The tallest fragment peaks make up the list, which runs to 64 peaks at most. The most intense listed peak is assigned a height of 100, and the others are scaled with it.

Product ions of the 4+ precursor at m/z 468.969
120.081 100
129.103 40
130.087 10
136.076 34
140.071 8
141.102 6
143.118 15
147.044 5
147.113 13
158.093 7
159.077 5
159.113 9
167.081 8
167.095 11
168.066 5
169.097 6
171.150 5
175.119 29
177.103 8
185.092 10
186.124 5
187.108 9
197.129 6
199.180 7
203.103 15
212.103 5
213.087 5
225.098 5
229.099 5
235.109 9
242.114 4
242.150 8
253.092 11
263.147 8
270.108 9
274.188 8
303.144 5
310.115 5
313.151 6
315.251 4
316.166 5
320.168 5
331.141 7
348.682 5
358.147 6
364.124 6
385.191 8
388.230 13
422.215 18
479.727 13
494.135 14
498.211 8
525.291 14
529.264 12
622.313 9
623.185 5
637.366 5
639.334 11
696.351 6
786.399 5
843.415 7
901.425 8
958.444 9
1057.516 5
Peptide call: TEDHFSVVD[Carbamidomethyl]FNHNVR - 55%
Neutral mass: 1871.847 Da
Assignments: F immonium at 120.081 | y1+ at 175.119 | a2+ at 203.103 | y4+ at 525.291 | y3+ at 388.230 | y7++ at 479.727 | y8++ at 529.264 | y5+ at 639.334 | int(DH) at 253.092 | int(FS) at 235.109 | y7+ at 958.444 | int(SV) at 187.108 | y10++ at 622.313 | int(SV-CO) at 159.113 | y2+ at 274.188 | y4++ at 263.147 | y6-NH3++ at 385.191 | y1-NH3+ at 158.093 | int(SV-H2O) at 169.097 | int(DH-CO) at 225.098 | y6+ at 786.399 | y8+ at 1057.516 | y5++ at 320.168 | b2-H2O+ at 213.087

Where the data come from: Peptides were generated by digestion with trypsin. Recorded with HCD fragmentation (instrument: Q Exactive HF).